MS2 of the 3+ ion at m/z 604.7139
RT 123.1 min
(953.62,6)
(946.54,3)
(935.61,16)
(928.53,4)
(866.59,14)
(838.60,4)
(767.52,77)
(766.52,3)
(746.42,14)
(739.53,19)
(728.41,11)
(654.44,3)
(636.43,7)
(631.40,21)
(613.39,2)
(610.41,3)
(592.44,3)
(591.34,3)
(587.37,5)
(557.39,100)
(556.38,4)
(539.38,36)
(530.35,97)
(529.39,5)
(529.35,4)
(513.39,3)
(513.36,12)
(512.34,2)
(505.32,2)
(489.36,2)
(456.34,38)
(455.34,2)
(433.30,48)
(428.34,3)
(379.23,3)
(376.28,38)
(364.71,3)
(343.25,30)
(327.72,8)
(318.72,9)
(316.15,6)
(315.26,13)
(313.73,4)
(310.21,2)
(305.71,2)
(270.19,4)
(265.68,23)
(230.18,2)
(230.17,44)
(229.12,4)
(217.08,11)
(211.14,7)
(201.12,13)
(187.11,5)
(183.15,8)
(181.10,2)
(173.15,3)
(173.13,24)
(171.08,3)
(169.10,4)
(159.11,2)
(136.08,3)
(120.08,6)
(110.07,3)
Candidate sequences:
  [TMT6plex]-ILTPLVSLDTPGK[TMT6plex] (secure, 99%)
Mods: a TMT 6/10/11-plex tag on the N-terminus and a TMT 6/10/11-plex tag on K13 | Mass error: +1.4 ppm | Share of listed intensity explained: 89% | Protein's organism: Homo sapiens | Precursor neutral mass: 1811.120 Da
Peak annotations: b3 557.39, y3 530.35, b5 767.52, y2 433.30, tag ion 230.17, b2 456.34, y1 376.28, b3-H2O 539.38, b1 343.25, int. SL-CO 173.13, y3^2 265.68, y4 631.40, a5 739.53, b7-H2O 935.61, y5 746.42, b6 866.59, a1 315.26, int. SL 201.12, int. DT 217.08, y5-H2O 728.41, int. PL-CO 183.15, b4-H2O 636.43, int. PL 211.14, int. SLD 316.15, b7 953.62, int. VS 187.11, a3 529.39, a6 838.60, y7-H2O 928.53, int. LD 229.12, int. VS-H2O 169.10, a2 428.34, y5-H2O^2 364.71, b4 654.44, y7 946.54, y3-H2O 512.34, int. PLV 310.21, int. VS-CO 159.11, y4-H2O 613.39

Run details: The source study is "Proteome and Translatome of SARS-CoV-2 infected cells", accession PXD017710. organism=Homo sapiens. Conditions of this sample: run type: fraction series; material: cells; fraction: 7. The sample was digested using trypsin. Fragmentation: HCD; instrument: Q Exactive HF.